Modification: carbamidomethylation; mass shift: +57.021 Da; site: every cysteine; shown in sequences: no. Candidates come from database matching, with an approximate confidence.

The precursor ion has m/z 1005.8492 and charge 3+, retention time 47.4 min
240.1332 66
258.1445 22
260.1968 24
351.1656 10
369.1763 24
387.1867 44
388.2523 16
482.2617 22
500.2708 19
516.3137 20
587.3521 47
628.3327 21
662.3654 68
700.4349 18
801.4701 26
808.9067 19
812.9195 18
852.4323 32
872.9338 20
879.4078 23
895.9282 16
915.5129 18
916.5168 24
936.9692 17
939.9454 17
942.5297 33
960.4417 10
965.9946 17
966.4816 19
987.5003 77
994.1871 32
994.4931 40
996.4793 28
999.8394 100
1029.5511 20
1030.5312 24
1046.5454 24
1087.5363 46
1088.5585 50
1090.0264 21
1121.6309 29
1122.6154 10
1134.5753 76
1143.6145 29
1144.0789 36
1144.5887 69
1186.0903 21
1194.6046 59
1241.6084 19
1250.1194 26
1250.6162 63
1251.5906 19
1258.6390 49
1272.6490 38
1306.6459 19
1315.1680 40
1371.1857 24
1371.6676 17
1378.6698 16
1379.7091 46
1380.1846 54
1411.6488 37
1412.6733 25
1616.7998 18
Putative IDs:
#1 EKELQTLNENLSSEKENNNTIAQQIK, probability 0.99
Chemical formula: C125H211N37O49; Monoisotopic mass: 3014.5156 Da; Intensity explained: 61%; Backbone bonds with an ion: 20 of 25; Residues the ladder does not order: E1-K2, N10-L11, S13-K15, I25-K26
Ions assigned: 240.1332 is b2-H2O | 258.1445 is b2 | 260.1968 is y2 | 369.1763 is b3-H2O | 387.1867 is b3 | 388.2523 is y3 | 482.2617 is b4-H2O | 500.2708 is b4 | 516.3137 is y4 | 587.3521 is y5 | 628.3327 is b5 | 700.4349 is y6 | 801.4701 is y7 | 808.9067 is y14^2+ | 852.4323 is y15^2+ | 915.5129 is y8 | 936.9692 is b16^2+ | 965.9946 is y17^2+ | 999.8394 is precursor-H2O^3+ | 1029.5511 is y9 | 1030.5312 is y18^2+ | 1087.5363 is y19^2+ | 1143.6145 is y10 | 1144.0789 is y20^2+ | 1144.5887 is y20^2+ M+1 | 1186.0903 is y21-NH3^2+ | 1194.6046 is y21^2+ | 1241.6084 is b22-H2O^2+ | 1250.1194 is y22-NH3^2+ | 1250.6162 is b22^2+ | 1258.6390 is y22^2+ | 1272.6490 is y11 | 1306.6459 is y23-NH3^2+ | 1315.1680 is y23^2+ | 1371.1857 is y24-NH3^2+ | 1378.6698 is b24^2+ | 1379.7091 is y24^2+ | 1616.7998 is y14

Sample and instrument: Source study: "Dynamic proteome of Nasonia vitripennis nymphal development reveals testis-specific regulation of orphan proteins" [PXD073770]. Sample source (organism): Nasonia vitripennis. Digestion enzyme: trypsin. The peptides were measured on Q Exactive HF.